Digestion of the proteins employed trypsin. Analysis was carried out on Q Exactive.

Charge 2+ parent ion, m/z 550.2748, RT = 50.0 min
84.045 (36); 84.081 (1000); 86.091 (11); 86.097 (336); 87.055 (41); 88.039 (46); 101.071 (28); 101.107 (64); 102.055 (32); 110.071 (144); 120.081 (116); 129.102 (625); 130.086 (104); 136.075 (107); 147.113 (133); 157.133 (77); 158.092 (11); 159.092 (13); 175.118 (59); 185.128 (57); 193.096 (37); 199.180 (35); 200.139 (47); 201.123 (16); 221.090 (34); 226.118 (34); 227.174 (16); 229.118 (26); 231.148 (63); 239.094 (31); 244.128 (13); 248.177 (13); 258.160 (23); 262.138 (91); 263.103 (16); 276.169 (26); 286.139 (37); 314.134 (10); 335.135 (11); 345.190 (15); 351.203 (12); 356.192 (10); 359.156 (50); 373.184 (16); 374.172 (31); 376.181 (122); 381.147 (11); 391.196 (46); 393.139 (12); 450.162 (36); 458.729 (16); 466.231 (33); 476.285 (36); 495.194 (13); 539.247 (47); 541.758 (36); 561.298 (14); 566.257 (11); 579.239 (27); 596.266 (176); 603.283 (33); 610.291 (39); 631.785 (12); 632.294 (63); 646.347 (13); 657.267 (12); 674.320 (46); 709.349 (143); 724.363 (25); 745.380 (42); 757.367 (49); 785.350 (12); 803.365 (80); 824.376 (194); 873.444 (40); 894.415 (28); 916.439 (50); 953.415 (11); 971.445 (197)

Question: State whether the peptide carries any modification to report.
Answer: Modifications to report: none.

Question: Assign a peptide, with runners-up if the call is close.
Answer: KFDIGYNDK (0.99)

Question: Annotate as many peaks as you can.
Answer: 84.081 [imm. K-NH3], 129.102 [y1-H2O], 86.097 [imm. L/I], 971.445 [y8], 824.376 [y7], 596.266 [y5], 709.349 [y6], 147.113 [y1], 376.181 [y3], 120.081 [imm. F], 136.075 [imm. Y], 130.086 [y1-NH3], 262.138 [y2], 101.107 [a1], 359.156 [y3-NH3], 539.247 [y4], 391.196 [b3], 88.039 [imm. D], 87.055 [imm. N], 286.139 [DIG internal], 541.758 [prec-NH3(2+)], 450.162 [GYND internal], 374.172 [b3-NH3], 579.239 [y5-NH3], 276.169 [b2], 724.363 [b6], 258.160 [b2-H2O], 373.184 [b3-H2O], 561.298 [b5], 248.177 [a2], 244.128 [y2-H2O], 393.139 [YND internal], 335.135 [GYN internal]

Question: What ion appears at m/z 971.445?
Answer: m/z 971.445 is assigned as y8, that is, the last 8 residues (FDIGYNDK), charge 1+.

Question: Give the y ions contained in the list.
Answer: y1, y2, y3, y4, y5, y6, y7 and y8.

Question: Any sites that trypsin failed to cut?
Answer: Count: 1. Location: after K1.

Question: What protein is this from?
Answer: Transmembrane 9 superfamily member (MEDL_48624, A0A8S3TRA1), residues 153 to 161.